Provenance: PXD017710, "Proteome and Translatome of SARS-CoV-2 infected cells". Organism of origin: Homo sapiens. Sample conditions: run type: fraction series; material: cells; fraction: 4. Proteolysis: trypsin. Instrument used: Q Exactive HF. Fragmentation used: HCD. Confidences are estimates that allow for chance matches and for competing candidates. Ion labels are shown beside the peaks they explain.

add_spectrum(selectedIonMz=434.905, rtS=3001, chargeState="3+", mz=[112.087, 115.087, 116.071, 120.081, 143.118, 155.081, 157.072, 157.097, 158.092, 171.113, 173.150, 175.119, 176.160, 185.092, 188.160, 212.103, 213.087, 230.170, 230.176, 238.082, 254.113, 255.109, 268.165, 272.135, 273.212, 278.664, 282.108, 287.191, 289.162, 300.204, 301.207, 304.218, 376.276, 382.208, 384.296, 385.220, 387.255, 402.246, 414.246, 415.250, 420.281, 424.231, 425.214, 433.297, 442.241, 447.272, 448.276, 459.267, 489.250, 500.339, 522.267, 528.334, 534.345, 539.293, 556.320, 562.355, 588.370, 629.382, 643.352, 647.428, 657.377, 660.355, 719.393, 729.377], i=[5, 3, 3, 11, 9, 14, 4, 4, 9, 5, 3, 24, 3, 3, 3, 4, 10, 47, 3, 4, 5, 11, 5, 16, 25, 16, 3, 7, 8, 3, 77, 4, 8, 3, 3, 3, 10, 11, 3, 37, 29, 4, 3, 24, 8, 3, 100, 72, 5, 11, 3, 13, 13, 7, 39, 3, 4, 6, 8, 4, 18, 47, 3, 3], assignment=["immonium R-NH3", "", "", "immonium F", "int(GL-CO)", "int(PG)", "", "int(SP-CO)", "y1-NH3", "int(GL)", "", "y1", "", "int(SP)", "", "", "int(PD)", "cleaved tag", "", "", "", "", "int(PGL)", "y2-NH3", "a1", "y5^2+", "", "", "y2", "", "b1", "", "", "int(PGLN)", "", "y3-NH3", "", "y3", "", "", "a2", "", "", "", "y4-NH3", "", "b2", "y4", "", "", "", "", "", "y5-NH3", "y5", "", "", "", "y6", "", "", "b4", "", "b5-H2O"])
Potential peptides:
1. [+229.1629]-AFPDSPGLNR - very high, 99%
Calculated mass: 1301.6931 Da
Share of listed intensity explained: 72%
Backbone bonds with an ion: 8 of 9
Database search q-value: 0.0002
Source protein: Sepiapterin reductase (SPR, P35270)
Location: 141-150
Species: Homo sapiens
Measured neutral mass: 1301.693 Da